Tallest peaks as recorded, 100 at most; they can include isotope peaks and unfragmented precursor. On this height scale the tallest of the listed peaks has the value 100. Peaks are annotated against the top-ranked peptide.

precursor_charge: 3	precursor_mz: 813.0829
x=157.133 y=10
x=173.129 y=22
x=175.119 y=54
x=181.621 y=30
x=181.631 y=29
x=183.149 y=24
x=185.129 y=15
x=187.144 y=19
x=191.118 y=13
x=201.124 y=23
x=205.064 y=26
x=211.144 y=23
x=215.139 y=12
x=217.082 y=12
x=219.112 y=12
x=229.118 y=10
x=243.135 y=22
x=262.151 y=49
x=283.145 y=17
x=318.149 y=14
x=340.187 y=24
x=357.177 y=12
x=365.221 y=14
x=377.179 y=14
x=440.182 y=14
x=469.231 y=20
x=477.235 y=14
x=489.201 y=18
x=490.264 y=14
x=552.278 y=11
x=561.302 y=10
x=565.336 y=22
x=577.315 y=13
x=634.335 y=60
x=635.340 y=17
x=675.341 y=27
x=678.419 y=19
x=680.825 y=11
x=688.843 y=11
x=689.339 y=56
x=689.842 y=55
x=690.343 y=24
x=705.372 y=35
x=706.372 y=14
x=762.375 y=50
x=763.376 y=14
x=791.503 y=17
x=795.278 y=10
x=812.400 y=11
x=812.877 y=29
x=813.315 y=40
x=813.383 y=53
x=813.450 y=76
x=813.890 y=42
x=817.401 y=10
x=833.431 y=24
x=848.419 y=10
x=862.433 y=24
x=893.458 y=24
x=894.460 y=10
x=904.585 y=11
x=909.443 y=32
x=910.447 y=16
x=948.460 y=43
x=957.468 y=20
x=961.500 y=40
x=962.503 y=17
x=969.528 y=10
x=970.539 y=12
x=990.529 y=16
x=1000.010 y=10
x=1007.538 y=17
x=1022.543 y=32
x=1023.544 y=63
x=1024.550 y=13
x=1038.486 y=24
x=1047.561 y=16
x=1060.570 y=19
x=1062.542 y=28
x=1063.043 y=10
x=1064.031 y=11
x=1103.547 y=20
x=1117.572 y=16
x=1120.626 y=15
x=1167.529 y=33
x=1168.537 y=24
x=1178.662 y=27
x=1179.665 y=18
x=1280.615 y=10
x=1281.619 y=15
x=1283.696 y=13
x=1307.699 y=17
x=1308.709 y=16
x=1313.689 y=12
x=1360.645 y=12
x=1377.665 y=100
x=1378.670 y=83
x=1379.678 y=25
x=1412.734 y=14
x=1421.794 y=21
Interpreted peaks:
175.119 → y1
262.151 → y2
377.179 → y3
490.264 → y4
561.302 → y5
675.341 → y6
762.375 → y7
909.443 → y8
1038.486 → y9
1167.529 → y10
1280.615 → y11
1377.665 → y12
689.339 → y12^2+
1062.542 → y19^2+
185.129 → b2
477.235 → b4
862.433 → b8
961.500 → b9
1060.570 → b10
1360.645 → y12-NH3
680.825 → y12-NH3^2+
157.133 → a2
340.187 → int PLE
469.231 → int PLEE
689.842 → y12^2+ isotope
690.343 → y12^2+ 2nd isotope
763.376 → y7 isotope
910.447 → y8 isotope
962.503 → b9 isotope
1063.043 → y19^2+ isotope
1168.537 → y10 isotope
1281.619 → y11 isotope
1378.670 → y12 isotope
1379.678 → y12 2nd isotope
Candidate: IAEYLSANVVPLEEFSNAIDSR
Confidence in the match: 99%
Other candidates: none in contention
Modified residues: none; Calculated monoisotopic mass: 2436.2173 Da; Error: +3.9 ppm; Bond coverage: 17 of 21; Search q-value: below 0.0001; Species: Cricetulus griseus; Measured neutral mass: 2436.227 Da

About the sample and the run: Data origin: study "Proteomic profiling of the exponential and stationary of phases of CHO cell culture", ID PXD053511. The analysed material came from Cricetulus griseus. Proteins were subjected to digestion with trypsin. The instrument was Orbitrap Eclipse, and the fragmentation method was HCD.